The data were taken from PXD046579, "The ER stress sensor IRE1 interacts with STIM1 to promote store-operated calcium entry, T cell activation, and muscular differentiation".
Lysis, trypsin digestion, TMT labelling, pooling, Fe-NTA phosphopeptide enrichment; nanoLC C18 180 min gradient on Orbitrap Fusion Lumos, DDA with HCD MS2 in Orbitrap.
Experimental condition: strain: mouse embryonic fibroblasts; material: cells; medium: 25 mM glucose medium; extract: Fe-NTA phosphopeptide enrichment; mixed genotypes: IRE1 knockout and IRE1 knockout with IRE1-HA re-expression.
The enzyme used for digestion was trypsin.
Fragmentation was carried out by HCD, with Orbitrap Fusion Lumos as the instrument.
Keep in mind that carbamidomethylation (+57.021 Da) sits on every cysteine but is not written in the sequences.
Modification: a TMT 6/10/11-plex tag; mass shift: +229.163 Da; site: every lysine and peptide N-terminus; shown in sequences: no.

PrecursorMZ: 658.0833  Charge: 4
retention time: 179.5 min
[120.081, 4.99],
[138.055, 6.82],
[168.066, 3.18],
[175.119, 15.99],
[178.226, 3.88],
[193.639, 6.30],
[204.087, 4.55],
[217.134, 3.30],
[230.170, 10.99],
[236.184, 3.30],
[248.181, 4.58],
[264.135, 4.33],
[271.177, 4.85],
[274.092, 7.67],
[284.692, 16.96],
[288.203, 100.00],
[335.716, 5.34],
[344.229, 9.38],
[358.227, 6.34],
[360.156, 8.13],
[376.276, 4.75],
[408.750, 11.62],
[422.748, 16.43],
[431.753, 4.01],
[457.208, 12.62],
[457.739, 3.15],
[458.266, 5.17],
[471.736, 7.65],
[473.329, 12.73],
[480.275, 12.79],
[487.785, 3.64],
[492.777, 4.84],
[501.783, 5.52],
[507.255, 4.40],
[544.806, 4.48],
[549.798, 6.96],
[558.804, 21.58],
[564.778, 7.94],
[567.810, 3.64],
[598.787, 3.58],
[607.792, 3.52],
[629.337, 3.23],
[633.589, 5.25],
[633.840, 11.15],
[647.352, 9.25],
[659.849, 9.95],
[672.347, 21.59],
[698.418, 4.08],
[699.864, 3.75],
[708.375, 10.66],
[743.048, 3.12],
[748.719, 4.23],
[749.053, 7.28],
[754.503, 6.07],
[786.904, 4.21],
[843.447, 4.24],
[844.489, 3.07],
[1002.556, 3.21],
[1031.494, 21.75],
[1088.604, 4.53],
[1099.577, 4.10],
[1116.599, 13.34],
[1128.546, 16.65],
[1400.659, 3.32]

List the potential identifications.
RLS[Phospho]FEASNPPFDVGRPFDLR
Confidence: 99%
Alternatives: none

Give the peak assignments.
imm F 120.08 | y1 175.12 | b1^2 193.64 | whole tag 230.17 | y2-17 271.18 | b3-98^2 284.69 | y2 288.20 | b4-98^2 358.23 | int. PFD 360.16 | b5-98^2 422.75 | int. PPFD 457.21 | b6-98^2 458.27 | b5^2 471.74 | y8^2 480.28 | b7-98^2 501.78 | b6^2 507.26 | b8-98^2 558.80 | b8-18^2 598.79 | b8^2 607.79 | y5-18 629.34 | p-98^4 633.59 | p-98^4 M+1 633.84 | y5 647.35 | y11^2 659.85 | int. PFDVGR 672.35 | y12-17^2 699.86 | y12^2 708.38 | b12-98^2 786.90 | y7-17 843.45 | b5-98 844.49 | b7-98 1002.56 | b8-98 1116.60

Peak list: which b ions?
b1, b5, b6 and b8.

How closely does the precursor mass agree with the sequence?
Computed m/z 658.0836, giving -0.4 ppm error.

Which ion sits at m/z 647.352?
m/z 647.352 is assigned as y5, that is, the last 5 residues (PFDLR), charge 1+.

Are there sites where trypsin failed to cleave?
Count: 1. Location: after R1.